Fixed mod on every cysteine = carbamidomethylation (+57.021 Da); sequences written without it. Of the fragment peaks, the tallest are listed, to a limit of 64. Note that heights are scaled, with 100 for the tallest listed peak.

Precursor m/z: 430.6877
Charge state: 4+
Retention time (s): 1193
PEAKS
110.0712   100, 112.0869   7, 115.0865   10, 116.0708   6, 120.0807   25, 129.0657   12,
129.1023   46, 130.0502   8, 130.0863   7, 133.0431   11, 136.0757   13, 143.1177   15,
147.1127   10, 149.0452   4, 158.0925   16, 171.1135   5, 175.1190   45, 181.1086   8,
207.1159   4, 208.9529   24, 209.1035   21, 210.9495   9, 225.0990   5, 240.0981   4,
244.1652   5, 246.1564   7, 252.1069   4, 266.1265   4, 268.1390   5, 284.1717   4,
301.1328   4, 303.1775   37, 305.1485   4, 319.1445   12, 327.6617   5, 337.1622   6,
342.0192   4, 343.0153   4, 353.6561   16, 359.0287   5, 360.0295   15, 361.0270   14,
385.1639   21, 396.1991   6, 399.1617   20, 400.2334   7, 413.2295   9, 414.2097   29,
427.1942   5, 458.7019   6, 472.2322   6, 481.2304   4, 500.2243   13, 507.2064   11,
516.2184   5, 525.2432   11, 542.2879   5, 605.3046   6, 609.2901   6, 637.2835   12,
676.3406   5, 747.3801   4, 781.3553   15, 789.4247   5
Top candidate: HAGAYHCFSEEQGAR
Confidence: 0.99
Chemical formula: C72H102N24O24S; Theoretical neutral mass: 1718.7220 Da; Mass error: -0.1 ppm; Cleavages seen: 9 of 14; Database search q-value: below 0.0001; From protein: Semaphorin-4C (SEMA4C, Q9C0C4)
Marked peaks: 175.1190 (y1), 246.1564 (y2), 303.1775 (y3), 209.1035 (b2), 266.1265 (b3), 337.1622 (b4), 500.2243 (b5), 637.2835 (b6), 319.1445 (b6^2), 399.1617 (b7^2), 158.0925 (y1-17), 414.2097 (y4-17), 507.2064 (b9-18^2), 181.1086 (a2), 472.2322 (a5), 609.2901 (a6), 129.0657 (int AG), 110.0712 (immonium H), 112.0869 (immonium R-17), 120.0807 (immonium F), 133.0431 (immonium C(cam)), 136.0757 (immonium Y)

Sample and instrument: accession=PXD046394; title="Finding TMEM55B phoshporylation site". This one is from Homo sapiens. Sample conditions: strain: U2OS; material: cells; genotype: TMEM55B wild type-GFP expression (adenovirus); treatment: sodium arsenite; dose: 300 µM; time: 2 h; extract: GFP pull-down, gel band, chymotrypsin digest. Recorded with HCD fragmentation (instrument: Orbitrap Fusion Lumos).